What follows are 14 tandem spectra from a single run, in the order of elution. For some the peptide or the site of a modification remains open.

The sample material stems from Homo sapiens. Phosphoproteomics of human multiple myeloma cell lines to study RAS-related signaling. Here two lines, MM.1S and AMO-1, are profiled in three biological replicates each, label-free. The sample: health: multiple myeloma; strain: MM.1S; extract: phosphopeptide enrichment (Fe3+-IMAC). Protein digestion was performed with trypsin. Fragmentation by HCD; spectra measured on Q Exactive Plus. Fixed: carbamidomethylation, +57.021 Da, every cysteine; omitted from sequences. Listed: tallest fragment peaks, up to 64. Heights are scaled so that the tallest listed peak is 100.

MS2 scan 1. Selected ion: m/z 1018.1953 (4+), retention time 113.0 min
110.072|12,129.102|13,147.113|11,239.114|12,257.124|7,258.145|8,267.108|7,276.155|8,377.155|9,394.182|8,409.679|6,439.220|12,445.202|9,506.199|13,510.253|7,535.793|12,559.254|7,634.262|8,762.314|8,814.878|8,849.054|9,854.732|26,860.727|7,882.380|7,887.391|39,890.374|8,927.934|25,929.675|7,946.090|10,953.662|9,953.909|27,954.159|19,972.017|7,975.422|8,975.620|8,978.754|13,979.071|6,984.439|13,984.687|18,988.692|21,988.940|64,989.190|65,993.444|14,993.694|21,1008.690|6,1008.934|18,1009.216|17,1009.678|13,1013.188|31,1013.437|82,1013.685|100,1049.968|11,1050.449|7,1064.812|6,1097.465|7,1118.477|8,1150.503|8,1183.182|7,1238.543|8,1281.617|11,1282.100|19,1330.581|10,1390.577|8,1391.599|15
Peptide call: QQHEGAQGALDSGEPPQCRS[Phospho]PEGEQEDRPGLHAYEK with an M+2 precursor [medium, 75%]; or QQHEGAQ[Deamidated]GALDSGEPPQCRS[Phospho]PEGEQEDRPGLHAYEK with an M+1 precursor [very low, 10%]
Marked peaks for the first candidate: 147.113 = y1, 276.155 = y2, 439.220 = y3, 510.253 = y4, 535.793 = y9++, 927.934 = y16++, 1330.581 = y22++, 887.391 = y22+++, 953.662 = y34++++, 257.124 = b2, 394.182 = b3, 129.102 = y1-H2O, 258.145 = y2-H2O, 239.114 = b2-H2O, 377.155 = b3-NH3, 506.199 = b4-NH3, 634.262 = b6-NH3, 762.314 = b7-NH3, 409.679 = b8-H2O++, 890.374 = b9-NH3, 445.202 = b9-H2O++, 1118.477 = b11-NH3, 559.254 = b11-H2O++, 1013.188 = precursor-H2O++++, 1013.437 = precursor-NH3++++, 110.072 = imm H, 953.909 = y34++++ isotope, 954.159 = y34++++ 2nd isotope, 1013.685 = precursor-NH3++++ isotope

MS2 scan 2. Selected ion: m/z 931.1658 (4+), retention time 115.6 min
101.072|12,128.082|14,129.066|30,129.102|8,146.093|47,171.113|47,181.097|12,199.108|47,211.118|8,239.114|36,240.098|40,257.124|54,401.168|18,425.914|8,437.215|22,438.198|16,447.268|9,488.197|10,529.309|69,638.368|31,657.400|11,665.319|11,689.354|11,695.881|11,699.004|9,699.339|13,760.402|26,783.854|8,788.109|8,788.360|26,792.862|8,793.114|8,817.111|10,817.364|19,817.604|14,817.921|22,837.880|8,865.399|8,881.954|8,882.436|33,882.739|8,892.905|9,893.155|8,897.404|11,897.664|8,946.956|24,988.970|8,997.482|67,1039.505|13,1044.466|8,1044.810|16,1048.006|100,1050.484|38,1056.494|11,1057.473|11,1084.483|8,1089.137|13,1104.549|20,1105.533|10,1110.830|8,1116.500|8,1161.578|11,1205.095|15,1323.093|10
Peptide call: QQPTPTS[Phospho]DSSSDSNLTTEEDEDRPEVHKPISGR with an M+2 precursor [very low, 20%]; or QQPTPTSDS[Phospho]SSDSNLTTEEDEDRPEVHKPISGR with an M+2 precursor [very low, 20%]; or QQPTPTSDSS[Phospho]SDSNLTTEEDEDRPEVHKPISGR with an M+2 precursor [very low, 20%]; or QQPTPTSDSSS[Phospho]DSNLTTEEDEDRPEVHKPISGR with an M+2 precursor [very low, 15%]
Marked peaks for the first candidate: 529.309 = y5, 657.400 = y6, 447.268 = y8++, 638.368 = y11++, 425.914 = y11+++, 695.881 = y12++, 760.402 = y13++, 817.921 = y14++, 882.436 = y15++, 946.956 = y16++, 997.482 = y17++, 665.319 = y17+++, 1048.006 = y18++, 699.004 = y18+++, 1104.549 = y19++, 1161.578 = y20++, 1205.095 = y21++, 1089.137 = y29+++, 257.124 = b2, 988.970 = y17-NH3++, 239.114 = b2-H2O, 240.098 = b2-NH3, 437.215 = b4-H2O, 438.198 = b4-NH3, 101.072 = a1, 171.113 = int(PT-CO), 181.097 = int(PT-H2O), 199.108 = int(PT), 699.339 = y18+++ isotope

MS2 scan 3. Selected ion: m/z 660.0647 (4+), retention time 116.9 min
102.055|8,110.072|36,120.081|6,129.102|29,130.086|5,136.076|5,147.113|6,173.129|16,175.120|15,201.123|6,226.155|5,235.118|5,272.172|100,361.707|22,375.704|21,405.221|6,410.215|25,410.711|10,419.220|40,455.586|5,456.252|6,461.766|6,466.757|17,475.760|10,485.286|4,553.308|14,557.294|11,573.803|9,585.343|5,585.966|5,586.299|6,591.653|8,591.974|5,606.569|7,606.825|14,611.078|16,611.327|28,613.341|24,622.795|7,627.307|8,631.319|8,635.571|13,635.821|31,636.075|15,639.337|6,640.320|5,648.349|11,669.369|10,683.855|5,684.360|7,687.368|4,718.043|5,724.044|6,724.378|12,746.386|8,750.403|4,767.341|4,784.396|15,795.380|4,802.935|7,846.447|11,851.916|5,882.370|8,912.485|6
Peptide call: RISQQHSIYIS[Phospho]PHKN[Deamidated]GS[Phospho]GLTPR [fairly high, 90%]
Marked peaks: 175.120 = y1, 272.172 = y2, 767.341 = y7, 882.370 = y8, 622.795 = y11++, 485.286 = b4, 613.341 = b5, 750.403 = b6, 375.704 = b6++, 419.220 = b7++, 475.760 = b8++, 557.294 = b9++, 585.966 = b14+++, 669.369 = y7-H3PO4, 784.396 = y8-H3PO4, 912.485 = y9-H3PO4, 573.803 = y11-H3PO4++, 795.380 = y14-H3PO4++, 851.916 = y15-H3PO4++, 410.215 = b7-H2O++, 410.711 = b7-NH3++, 466.757 = b8-H2O++, 648.349 = b11-H3PO4++, 585.343 = a5, 635.571 = precursor-H3PO4++++, 173.129 = int(IS-CO), 201.123 = int(IS), 235.118 = int(PH), 110.072 = imm H, 136.076 = imm Y, 586.299 = b14+++ isotope, 635.821 = precursor-H3PO4++++ isotope, 636.075 = precursor-H3PO4++++ 2nd isotope

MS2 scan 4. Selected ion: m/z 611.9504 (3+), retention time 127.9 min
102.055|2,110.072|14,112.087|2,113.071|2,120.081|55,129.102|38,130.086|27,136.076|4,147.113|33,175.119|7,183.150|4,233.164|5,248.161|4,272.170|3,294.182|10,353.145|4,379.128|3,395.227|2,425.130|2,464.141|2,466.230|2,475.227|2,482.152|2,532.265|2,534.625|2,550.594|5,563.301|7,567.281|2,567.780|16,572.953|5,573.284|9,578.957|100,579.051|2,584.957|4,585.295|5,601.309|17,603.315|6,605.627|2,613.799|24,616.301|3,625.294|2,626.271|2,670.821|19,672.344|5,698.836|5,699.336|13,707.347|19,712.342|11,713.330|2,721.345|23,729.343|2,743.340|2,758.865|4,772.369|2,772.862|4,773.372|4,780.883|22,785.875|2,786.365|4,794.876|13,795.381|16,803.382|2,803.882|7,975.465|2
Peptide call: LFS[Phospho]RDAPGREDNTFK with an M+1 precursor [high, 99%]
Marked peaks: 147.113 = y1, 294.182 = y2, 395.227 = y3, 532.265 = y9++, 567.780 = y10++, 625.294 = y11++, 129.102 = y1-H2O, 130.086 = y1-NH3, 475.227 = y8-NH3++, 601.309 = b5-H3PO4, 672.344 = b6-H3PO4, 613.799 = b11-H3PO4++, 670.821 = b12-H3PO4++, 721.345 = b13-H3PO4++, 794.876 = b14-H3PO4++, 233.164 = a2, 578.957 = precursor-H3PO4+++, 102.055 = imm E, 112.087 = imm R-NH3, 120.081 = imm F, 795.381 = b14-H3PO4++ isotope

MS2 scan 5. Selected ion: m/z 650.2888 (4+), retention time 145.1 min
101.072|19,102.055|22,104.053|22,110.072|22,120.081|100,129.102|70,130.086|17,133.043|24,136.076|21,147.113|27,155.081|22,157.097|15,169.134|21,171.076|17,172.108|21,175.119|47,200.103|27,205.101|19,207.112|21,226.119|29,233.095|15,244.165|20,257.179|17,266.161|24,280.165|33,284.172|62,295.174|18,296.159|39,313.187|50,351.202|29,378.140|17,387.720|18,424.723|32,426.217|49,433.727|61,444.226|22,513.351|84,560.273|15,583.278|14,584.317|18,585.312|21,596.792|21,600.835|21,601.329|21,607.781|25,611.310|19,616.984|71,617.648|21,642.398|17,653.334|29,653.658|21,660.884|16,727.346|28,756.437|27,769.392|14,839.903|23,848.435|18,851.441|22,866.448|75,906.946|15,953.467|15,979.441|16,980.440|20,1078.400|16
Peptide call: QALMPVT[Phospho]PQAS[Phospho]VCTSPGQGKDHK with an M+1 precursor [fairly high, 95%]
Marked peaks: 147.113 = y1, 284.172 = y2, 584.317 = y5, 769.392 = y7, 866.448 = y8, 433.727 = y8++, 953.467 = y9, 607.781 = y11++, 200.103 = b2, 313.187 = b3, 444.226 = b4, 129.102 = y1-H2O, 130.086 = y1-NH3, 266.161 = y2-H2O, 848.435 = y8-H2O, 424.723 = y8-H2O++, 727.346 = y14-H3PO4++, 839.903 = y16-H3PO4++, 295.174 = b3-H2O, 296.159 = b3-NH3, 426.217 = b4-H2O, 101.072 = a1, 172.108 = a2, 378.140 = int(PVT[Phospho]), 104.053 = imm M, 110.072 = imm H, 133.043 = imm C(cam)

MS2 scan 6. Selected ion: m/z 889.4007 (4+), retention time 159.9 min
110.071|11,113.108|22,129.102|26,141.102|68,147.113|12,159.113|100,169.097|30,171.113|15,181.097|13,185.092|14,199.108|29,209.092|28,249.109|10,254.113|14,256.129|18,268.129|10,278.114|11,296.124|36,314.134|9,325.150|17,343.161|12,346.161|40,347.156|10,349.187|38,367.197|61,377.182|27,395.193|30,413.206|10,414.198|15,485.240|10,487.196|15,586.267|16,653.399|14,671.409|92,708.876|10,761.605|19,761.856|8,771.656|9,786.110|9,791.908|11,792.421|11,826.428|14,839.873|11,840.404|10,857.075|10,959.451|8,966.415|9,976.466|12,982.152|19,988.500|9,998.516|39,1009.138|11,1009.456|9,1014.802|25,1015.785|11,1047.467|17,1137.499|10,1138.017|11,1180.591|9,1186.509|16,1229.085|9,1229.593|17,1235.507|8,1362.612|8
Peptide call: EPSVPASCAVSATYERS[Phospho]PS[Phospho]PAHLPDDPKVAEK with an M+2 precursor [low, 40%]; or EPSVPASCAVS[Phospho]ATYERSPS[Phospho]PAHLPDDPKVAEK with an M+2 precursor [very low, 15%]; or EPSVPASCAVS[Phospho]ATYERS[Phospho]PSPAHLPDDPKVAEK with an M+2 precursor [very low, 10%]
Marked peaks for the first candidate: 147.113 = y1, 671.409 = y6, 998.516 = y9, 708.876 = y13++, 1047.467 = y28+++, 314.134 = b3, 413.206 = b4, 129.102 = y1-H2O, 653.399 = y6-H2O, 791.908 = y15-H3PO4++, 1229.085 = y22-H3PO4++, 209.092 = b2-H2O, 296.124 = b3-H2O, 395.193 = b4-H2O, 199.108 = a2, 256.129 = int(PAS), 487.196 = int(PASCA), 586.267 = int(PASCAV), 110.071 = imm H, 1229.593 = y22-H3PO4++ isotope

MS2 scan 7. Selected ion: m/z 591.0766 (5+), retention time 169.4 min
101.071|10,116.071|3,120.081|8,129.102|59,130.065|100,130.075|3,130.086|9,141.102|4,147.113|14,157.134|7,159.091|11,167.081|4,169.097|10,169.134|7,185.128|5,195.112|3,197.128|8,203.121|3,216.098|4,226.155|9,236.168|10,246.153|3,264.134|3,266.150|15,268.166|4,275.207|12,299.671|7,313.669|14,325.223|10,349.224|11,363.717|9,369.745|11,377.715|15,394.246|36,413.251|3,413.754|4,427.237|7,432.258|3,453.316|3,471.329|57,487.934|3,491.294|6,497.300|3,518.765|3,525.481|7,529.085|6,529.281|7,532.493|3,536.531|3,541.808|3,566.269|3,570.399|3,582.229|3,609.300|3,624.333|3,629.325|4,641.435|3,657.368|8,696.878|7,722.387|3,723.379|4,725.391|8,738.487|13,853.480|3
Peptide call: KPPAPPS[Phospho]PVQSQS[Phospho]PSTNWS[Phospho]PAVPVKK [medium, 65%]; or KPPAPPS[Phospho]PVQS[Phospho]QSPSTNWS[Phospho]PAVPVKK [very low, 15%]
Marked peaks for the first candidate: 147.113 = y1, 275.207 = y2, 471.329 = y4, 236.168 = y4++, 570.399 = y5, 641.435 = y6, 738.487 = y7, 369.745 = y7++, 226.155 = b2, 394.246 = b4, 491.294 = b5, 246.153 = b5++, 129.102 = y1-H2O, 130.086 = y1-NH3, 453.316 = y4-H2O, 497.300 = y9-H3PO4++, 696.878 = y13-H3PO4++, 657.368 = b7-H3PO4, 377.715 = b8-H3PO4++, 266.150 = int(PPA), 268.166 = int(PAV), 325.223 = int(PVK), 101.071 = imm Q, 159.091 = imm W

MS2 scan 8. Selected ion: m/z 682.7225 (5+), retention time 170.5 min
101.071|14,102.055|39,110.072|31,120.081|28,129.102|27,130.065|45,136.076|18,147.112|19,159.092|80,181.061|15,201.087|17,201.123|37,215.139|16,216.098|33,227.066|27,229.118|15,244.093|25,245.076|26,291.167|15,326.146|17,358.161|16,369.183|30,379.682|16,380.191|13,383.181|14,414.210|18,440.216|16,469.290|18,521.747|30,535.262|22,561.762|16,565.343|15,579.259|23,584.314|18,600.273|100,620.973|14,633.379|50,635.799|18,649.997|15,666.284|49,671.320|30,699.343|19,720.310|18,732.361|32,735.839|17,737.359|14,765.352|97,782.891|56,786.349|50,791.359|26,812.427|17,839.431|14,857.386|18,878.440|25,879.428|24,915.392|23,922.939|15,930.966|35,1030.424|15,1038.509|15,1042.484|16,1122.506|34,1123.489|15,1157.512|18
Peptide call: TSHPQDVIEDLSQNS[Phospho]ITGEHSQLLDDGHKK with an M+1 precursor [fairly high, 85%]; or TSHPQDVIEDLS[Phospho]QNSITGEHSQLLDDGHKK with an M+1 precursor [very low, 15%]
Marked peaks for the first candidate: 147.112 = y1, 469.290 = y4, 584.314 = y5, 699.343 = y6, 812.427 = y7, 732.361 = y13++, 782.891 = y14++, 839.431 = y15++, 922.939 = y16++, 326.146 = b3, 666.284 = b6, 765.352 = b7, 383.181 = b7++, 878.440 = b8, 1122.506 = b10, 561.762 = b10++, 129.102 = y1-H2O, 930.966 = y17-H3PO4++, 1038.509 = y19-H3PO4++, 737.359 = a7, 358.161 = int(IED), 440.216 = int(PQDV), 101.071 = imm Q, 102.055 = imm E, 110.072 = imm H

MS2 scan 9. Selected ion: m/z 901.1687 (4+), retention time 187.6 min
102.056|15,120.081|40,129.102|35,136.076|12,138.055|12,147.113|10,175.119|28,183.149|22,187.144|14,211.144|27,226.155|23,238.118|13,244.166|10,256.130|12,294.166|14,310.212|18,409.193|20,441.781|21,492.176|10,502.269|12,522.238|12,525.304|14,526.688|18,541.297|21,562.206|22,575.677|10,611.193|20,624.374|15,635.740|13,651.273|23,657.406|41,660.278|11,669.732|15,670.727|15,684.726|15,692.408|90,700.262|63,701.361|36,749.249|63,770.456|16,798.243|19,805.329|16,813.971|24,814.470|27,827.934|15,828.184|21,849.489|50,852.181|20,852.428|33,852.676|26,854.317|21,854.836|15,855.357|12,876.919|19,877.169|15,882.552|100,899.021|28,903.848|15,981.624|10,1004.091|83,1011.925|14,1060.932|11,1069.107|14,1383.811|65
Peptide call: RHDS[Phospho]SGS[Phospho]GHS[Phospho]AFEPLVASGVPASFVPKPGSLKR [very low, 35%]; or RHDS[Phospho]S[Phospho]GSGHS[Phospho]AFEPLVASGVPASFVPKPGSLKR [very low, 30%]; or RHDSS[Phospho]GS[Phospho]GHS[Phospho]AFEPLVASGVPASFVPKPGSLKR [very low, 25%]
Marked peaks for the first candidate: 175.119 = y1, 657.406 = y6, 882.552 = y8, 441.781 = y8++, 981.624 = y9, 1383.811 = y13, 692.408 = y13++, 770.456 = y15++, 813.971 = y16++, 849.489 = y17++, 899.021 = y18++, 1004.091 = y20++, 669.732 = y20+++, 294.166 = b2, 409.193 = b3, 798.243 = b13++, 492.176 = b9-H3PO4++, 575.677 = b10-H3PO4++, 611.193 = b11-H3PO4++, 684.726 = b12-H3PO4++, 749.249 = b13-H3PO4++, 854.317 = b15-H3PO4++, 903.848 = b16-H3PO4++, 1060.932 = b20-H3PO4++, 183.149 = int(PL-CO), 211.144 = int(PL), 226.155 = int(PK), 238.118 = int(PAS-H2O), 256.130 = int(PAS), 310.212 = int(PLV), 502.269 = int(PASFV), 525.304 = int(PLVASG), 102.056 = imm E, 120.081 = imm F, 814.470 = y16++ isotope

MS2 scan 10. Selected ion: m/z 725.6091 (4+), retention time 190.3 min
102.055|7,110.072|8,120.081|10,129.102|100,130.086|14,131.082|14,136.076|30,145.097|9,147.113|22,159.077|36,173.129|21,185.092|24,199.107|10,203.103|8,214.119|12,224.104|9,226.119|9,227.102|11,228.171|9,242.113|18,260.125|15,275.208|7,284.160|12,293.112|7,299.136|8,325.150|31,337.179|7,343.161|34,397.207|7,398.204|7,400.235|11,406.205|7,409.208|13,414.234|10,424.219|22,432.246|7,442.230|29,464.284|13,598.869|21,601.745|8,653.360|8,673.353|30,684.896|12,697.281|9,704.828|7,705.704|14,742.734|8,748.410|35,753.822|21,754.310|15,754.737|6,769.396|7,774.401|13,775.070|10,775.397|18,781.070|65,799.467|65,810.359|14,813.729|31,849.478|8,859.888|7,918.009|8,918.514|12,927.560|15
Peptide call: TGTTVPES[Phospho]IHS[Phospho]FIGDGLVKPEALNKK with an M+1 precursor [low, 50%]; or TGTT[Phospho]VPESIHS[Phospho]FIGDGLVKPEALNKK with an M+1 precursor [very low, 25%]; or TGT[Phospho]TVPESIHS[Phospho]FIGDGLVKPEALNKK with an M+1 precursor [very low, 5%]
Marked peaks for the first candidate: 147.113 = y1, 275.208 = y2, 799.467 = y7, 400.235 = y7++, 927.560 = y8, 464.284 = y8++, 598.869 = y11++, 684.896 = y13++, 813.729 = y21+++, 159.077 = b2, 260.125 = b3, 129.102 = y1-H2O, 130.086 = y1-NH3, 849.478 = y16-H3PO4++, 918.009 = y17-H3PO4++, 242.113 = b3-H2O, 343.161 = b4-H2O, 442.230 = b5-H2O, 131.082 = a2, 653.360 = int(PEALNK), 102.055 = imm E, 110.072 = imm H, 120.081 = imm F, 918.514 = y17-H3PO4++ isotope

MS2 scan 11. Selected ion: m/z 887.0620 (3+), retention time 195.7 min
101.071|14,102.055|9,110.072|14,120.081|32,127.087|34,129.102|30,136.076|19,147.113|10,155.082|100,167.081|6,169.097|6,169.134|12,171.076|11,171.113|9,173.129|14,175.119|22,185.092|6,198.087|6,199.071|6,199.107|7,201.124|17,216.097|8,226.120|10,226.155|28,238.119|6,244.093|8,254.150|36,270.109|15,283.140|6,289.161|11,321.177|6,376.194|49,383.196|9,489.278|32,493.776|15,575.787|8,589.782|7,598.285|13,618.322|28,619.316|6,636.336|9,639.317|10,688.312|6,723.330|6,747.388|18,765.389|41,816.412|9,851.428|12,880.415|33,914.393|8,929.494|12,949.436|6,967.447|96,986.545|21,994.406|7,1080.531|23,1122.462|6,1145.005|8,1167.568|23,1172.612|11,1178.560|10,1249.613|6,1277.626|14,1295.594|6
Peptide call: GPVPGDLSQTS[Phospho]EDQSLSDFEISNR with an M+1 precursor [medium, 65%]; or GPVPGDLSQT[Phospho]SEDQSLSDFEISNR with an M+1 precursor [very low, 20%]; or GPVPGDLS[Phospho]QTSEDQSLSDFEISNR with an M+1 precursor [very low, 10%]
Marked peaks for the first candidate: 175.119 = y1, 289.161 = y2, 376.194 = y3, 489.278 = y4, 618.322 = y5, 765.389 = y6, 383.196 = y6++, 880.415 = y7, 967.447 = y8, 1080.531 = y9, 1167.568 = y10, 155.082 = b2, 254.150 = b3, 636.336 = b7, 851.428 = b9, 949.436 = y8-H2O, 127.087 = a2, 226.155 = a3, 173.129 = int(LS-CO), 198.087 = int(SQ-H2O), 201.124 = int(LS), 216.097 = int(SQ), 244.093 = int(DQ), 270.109 = int(PGD), 598.285 = int(PGDLSQ), 101.071 = imm Q, 102.055 = imm E, 120.081 = imm F

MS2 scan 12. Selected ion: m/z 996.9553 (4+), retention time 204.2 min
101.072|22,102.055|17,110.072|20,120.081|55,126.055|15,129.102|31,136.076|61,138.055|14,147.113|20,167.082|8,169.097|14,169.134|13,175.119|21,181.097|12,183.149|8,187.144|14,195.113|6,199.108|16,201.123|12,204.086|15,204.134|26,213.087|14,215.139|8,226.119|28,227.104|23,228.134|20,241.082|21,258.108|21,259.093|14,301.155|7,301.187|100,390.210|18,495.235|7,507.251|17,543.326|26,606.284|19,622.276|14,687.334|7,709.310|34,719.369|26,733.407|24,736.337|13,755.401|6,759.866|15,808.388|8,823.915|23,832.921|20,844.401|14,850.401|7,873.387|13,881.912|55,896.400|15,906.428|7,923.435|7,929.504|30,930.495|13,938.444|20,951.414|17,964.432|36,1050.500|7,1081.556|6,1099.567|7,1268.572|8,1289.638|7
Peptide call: LGDNGEAFFVQETDNDQEVIPM[Oxidation]HLATS[Phospho]PILSEGASR with an M+1 precursor [medium, 70%]; or LGDNGEAFFVQETDNDQEVIPM[Oxidation]HLAT[Phospho]SPILSEGASR with an M+1 precursor [very low, 15%]
Marked peaks for the first candidate: 175.119 = y1, 390.210 = y4, 606.284 = y6, 719.369 = y7, 929.504 = y9, 1268.572 = y12, 759.866 = y14++, 881.912 = y16++, 938.444 = y17++, 951.414 = b9, 1050.500 = b10, 1099.567 = y11-H3PO4, 832.921 = y16-H3PO4++, 873.387 = y16-NH3++, 258.108 = int(GEA), 495.235 = int(IPM[Oxidation]H), 101.072 = imm Q, 102.055 = imm E, 110.072 = imm H, 120.081 = imm F

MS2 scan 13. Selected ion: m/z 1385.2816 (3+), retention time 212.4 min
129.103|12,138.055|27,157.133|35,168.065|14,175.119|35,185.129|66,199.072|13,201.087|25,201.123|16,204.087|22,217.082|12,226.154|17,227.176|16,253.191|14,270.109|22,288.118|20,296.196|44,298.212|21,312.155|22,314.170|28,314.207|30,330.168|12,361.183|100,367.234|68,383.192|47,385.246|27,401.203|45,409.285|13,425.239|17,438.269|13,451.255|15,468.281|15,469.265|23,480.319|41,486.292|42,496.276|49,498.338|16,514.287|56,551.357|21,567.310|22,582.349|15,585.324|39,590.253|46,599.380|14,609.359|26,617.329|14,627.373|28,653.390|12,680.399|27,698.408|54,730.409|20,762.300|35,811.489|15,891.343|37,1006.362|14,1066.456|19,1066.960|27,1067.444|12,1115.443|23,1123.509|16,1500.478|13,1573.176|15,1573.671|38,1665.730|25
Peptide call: LAESLLALSQQEELADLPKDYLLS[Phospho]ES[Phospho]EDEGDNDGER with an M+2 precursor [fairly high, 85%]
Marked peaks: 175.119 = y1, 361.183 = y3, 590.253 = y5, 762.300 = y7, 891.343 = y8, 1006.362 = y9, 185.129 = b2, 314.170 = b3, 401.203 = b4, 514.287 = b5, 627.373 = b6, 698.408 = b7, 811.489 = b8, 1500.478 = y13-H3PO4, 1115.443 = y19-H3PO4++, 383.192 = b4-H2O, 496.276 = b5-H2O, 609.359 = b6-H2O, 680.399 = b7-H2O, 157.133 = a2, 486.292 = a5, 599.380 = a6, 199.072 = int(ES-H2O), 201.087 = int(AE), 201.123 = int(SL), 217.082 = int(ES), 226.154 = int(PK), 227.176 = int(LL), 270.109 = int(AES-H2O), 288.118 = int(AES), 296.196 = int(SLL-H2O), 298.212 = int(LLA), 312.155 = int(ESL-H2O), 314.207 = int(SLL), 330.168 = int(ESL), 385.246 = int(SLLA), 617.329 = int(PKDYL), 730.409 = int(PKDYLL)

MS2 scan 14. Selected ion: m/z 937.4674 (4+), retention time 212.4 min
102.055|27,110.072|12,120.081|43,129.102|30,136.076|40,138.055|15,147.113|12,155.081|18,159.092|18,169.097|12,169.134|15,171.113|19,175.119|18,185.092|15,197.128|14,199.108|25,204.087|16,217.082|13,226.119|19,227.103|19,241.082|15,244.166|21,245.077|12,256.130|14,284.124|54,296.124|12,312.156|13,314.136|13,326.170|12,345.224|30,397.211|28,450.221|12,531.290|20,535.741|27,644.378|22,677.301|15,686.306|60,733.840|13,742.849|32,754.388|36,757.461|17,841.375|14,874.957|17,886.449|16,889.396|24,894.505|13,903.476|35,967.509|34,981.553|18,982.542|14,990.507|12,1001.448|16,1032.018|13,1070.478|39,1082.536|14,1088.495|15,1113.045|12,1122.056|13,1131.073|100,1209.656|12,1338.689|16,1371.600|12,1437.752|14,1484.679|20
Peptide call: SHRS[Phospho]PLTAASPGELPTEGAGPDVVEDISHLLADVAR with an M+2 precursor [medium, 75%]; or S[Phospho]HRSPLTAASPGELPTEGAGPDVVEDISHLLADVAR with an M+2 precursor [very low, 20%]
Marked peaks for the first candidate: 175.119 = y1, 345.224 = y3, 531.290 = y5, 644.378 = y6, 757.461 = y7, 894.505 = y8, 981.553 = y9, 1209.656 = y11, 1338.689 = y12, 1437.752 = y13, 874.957 = y16++, 903.476 = y17++, 967.509 = y19++, 1032.018 = y20++, 1082.536 = y21++, 1131.073 = y22++, 754.388 = y22+++, 886.449 = y26+++, 1001.448 = b9, 1088.495 = b10, 1371.600 = b13, 686.306 = b13++, 1484.679 = b14, 742.849 = b14++, 1122.056 = y22-H2O++, 450.221 = b4-H3PO4, 841.375 = b7-H2O, 990.507 = b10-H3PO4, 1070.478 = b10-H2O, 535.741 = b10-H2O++, 677.301 = b13-H2O++, 733.840 = b14-H2O++, 155.081 = int(PG), 171.113 = int(VA), 185.092 = int(SP), 199.108 = int(PT), 217.082 = int(ED-CO), 226.119 = int(AGP), 245.077 = int(ED), 256.130 = int(ASP), 284.124 = int(PGE), 312.156 = int(PDV), 397.211 = int(PGEL), 102.055 = imm E, 110.072 = imm H